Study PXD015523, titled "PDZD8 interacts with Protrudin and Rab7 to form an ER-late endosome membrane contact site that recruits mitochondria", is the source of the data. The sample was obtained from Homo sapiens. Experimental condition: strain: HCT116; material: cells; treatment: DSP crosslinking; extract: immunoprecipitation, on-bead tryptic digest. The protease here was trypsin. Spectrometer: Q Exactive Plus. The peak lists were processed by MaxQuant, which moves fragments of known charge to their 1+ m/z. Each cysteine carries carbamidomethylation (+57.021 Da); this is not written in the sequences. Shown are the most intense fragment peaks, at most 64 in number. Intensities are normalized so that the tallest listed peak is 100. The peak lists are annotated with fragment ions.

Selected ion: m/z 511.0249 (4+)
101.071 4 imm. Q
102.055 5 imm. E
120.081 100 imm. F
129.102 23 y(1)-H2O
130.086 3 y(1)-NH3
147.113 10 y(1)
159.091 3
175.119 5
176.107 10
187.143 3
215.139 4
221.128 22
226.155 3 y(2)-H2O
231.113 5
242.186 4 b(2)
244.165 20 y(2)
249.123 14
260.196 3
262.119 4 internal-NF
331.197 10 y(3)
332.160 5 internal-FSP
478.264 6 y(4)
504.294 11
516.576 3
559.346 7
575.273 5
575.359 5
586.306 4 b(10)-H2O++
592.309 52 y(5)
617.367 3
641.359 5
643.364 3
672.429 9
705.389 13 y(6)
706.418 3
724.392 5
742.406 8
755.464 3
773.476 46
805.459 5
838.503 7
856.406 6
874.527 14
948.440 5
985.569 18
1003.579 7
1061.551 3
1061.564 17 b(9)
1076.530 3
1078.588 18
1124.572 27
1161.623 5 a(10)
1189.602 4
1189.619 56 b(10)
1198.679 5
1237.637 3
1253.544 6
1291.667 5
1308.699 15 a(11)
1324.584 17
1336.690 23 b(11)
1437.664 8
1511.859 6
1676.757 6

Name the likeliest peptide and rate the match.
IKLEPHEVDQFLNFSPK, secure

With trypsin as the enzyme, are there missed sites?
1 in total, after K2.

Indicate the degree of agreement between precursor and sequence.
The calculated m/z comes out at 511.0243, for an error of +1.2 ppm.